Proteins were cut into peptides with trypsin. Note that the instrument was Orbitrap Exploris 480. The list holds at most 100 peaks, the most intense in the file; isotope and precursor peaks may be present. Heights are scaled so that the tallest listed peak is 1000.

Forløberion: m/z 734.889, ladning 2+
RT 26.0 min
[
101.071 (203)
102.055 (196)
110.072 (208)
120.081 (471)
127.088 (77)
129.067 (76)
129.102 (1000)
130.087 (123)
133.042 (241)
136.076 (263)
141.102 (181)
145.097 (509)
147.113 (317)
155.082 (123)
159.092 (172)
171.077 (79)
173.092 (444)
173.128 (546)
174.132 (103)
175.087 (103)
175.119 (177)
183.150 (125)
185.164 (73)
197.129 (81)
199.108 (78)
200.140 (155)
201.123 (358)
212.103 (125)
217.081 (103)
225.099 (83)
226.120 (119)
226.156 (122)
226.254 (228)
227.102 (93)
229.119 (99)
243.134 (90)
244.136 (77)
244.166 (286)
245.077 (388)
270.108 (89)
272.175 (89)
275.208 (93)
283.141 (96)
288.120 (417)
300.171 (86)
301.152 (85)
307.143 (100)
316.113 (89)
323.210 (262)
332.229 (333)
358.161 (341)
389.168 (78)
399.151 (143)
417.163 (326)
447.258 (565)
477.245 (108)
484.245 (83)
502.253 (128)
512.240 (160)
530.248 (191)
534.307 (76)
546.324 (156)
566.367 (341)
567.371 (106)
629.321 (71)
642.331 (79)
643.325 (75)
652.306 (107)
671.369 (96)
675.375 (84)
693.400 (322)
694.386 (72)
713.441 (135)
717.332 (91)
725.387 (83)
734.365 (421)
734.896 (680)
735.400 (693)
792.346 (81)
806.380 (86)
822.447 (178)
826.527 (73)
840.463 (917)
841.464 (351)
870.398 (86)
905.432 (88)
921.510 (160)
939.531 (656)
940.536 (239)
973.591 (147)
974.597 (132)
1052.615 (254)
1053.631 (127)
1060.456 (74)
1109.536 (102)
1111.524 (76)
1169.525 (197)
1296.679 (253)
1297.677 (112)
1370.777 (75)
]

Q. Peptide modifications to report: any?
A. Yes. On the peptide: deamidation on N10.

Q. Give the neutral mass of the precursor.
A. Subtract 1.00728 from the m/z and multiply the result by 2: 1467.763 Da.

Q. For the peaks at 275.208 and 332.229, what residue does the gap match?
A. For a gap of 57.021, the match is glycine (G), with residue mass 57.021.

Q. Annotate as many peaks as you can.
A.
147.11 → y1+ +K
275.21 → y2+ +K
332.23 → y3+ +G
447.26 → y4+ +N[Deamidated]
546.32 → y5+ +V
693.40 → y6+ +F
840.46 → y7+ +F
939.53 → y8+ +V
1052.62 → y9+ +L
1296.68 → y11+ +DE
173.09 → b2+ +TA
288.12 → b3+ +D
417.16 → b4+ +E
530.25 → b5+ +L
629.32 → b6+ +V
129.10 → y1-H2O+
130.09 → y1-NH3+
155.08 → b2-H2O+
270.11 → b3-H2O+
399.15 → b4-H2O+
512.24 → b5-H2O+
905.43 → b8-H2O+
145.10 → a2+
389.17 → a4+
502.25 → a5+
217.08 → internal DE-CO
243.13 → internal EL
245.08 → internal DE
301.15 → internal N[Deamidated]GK
316.11 → internal ADE
358.16 → internal DEL
102.06 → imm. E
120.08 → imm. F
841.46 → y7+ isotope
940.54 → y8+ isotope
1297.68 → y11+ isotope

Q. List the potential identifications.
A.
1) TADELVFFVN[Deamidated]GKK, 99%